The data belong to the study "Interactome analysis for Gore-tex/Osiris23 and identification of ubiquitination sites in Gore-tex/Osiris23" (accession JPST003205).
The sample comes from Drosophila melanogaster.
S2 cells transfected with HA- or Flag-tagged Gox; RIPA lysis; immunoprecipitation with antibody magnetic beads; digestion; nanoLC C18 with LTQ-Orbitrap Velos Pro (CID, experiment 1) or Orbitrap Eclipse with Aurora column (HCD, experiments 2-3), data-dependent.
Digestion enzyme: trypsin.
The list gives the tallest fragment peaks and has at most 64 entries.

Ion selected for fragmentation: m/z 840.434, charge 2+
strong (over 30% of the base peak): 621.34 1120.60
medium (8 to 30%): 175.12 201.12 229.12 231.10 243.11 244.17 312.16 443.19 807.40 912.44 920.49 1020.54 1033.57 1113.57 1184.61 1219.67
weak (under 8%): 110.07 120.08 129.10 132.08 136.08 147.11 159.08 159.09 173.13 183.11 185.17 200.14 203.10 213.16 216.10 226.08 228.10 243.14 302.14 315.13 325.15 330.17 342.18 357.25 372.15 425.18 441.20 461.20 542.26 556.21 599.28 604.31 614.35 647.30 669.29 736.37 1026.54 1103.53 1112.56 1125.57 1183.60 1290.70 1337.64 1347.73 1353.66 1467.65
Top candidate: TGSSGAVSLLADPSYVR - 99%
Modified residues: none; Molecular formula: C72H118N20O26; Theoretical neutral mass: 1678.8526 Da; Bond coverage: 11 of 16; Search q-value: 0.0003; Protein's organism: Drosophila melanogaster; Order taken from the database: T1-G2, P13-V16
Identified fragments:
175.12	y1
621.34	y5
736.37	y6
807.40	y7
920.49	y8
1033.57	y9
1120.60	y10
1219.67	y11
1290.70	y12
1347.73	y13
159.08	b2
461.20	b6
647.30	b8
604.31	y5-NH3
228.10	b3-H2O
315.13	b4-H2O
372.15	b5-H2O
443.19	b6-H2O
542.26	b7-H2O
173.13	int. SL-CO
183.11	int. SL-H2O
201.12	int. SL
216.10	int. SGA
136.08	immonium Y